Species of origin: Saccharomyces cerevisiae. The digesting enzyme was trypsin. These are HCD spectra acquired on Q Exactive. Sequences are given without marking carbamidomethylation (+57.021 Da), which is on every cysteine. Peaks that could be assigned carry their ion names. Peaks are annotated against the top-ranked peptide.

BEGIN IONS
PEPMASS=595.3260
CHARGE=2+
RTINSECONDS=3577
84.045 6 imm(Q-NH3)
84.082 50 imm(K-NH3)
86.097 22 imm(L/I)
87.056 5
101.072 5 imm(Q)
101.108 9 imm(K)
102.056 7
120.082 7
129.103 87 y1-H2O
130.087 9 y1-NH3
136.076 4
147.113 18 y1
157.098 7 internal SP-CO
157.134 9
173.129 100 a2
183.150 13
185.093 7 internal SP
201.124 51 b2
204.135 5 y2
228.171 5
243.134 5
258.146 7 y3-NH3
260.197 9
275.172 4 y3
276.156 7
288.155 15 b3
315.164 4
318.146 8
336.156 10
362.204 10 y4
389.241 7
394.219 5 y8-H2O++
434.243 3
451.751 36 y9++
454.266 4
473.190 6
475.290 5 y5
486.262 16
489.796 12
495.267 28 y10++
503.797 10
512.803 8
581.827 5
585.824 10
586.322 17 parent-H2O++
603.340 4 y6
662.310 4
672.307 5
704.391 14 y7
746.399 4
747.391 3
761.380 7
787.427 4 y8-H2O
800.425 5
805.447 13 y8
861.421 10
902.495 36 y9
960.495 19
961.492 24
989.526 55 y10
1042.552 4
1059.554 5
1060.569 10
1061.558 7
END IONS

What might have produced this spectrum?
{"TVSPTTQISAGK": "99%"}
Likely interfering peptide: KVVDEEVIEK (2+), giving b2 at 228.17, y2 at 276.16, y3 at 389.24, y6 at 746.40, y7 at 861.42, y8 at 960.50, y9 at 1059.55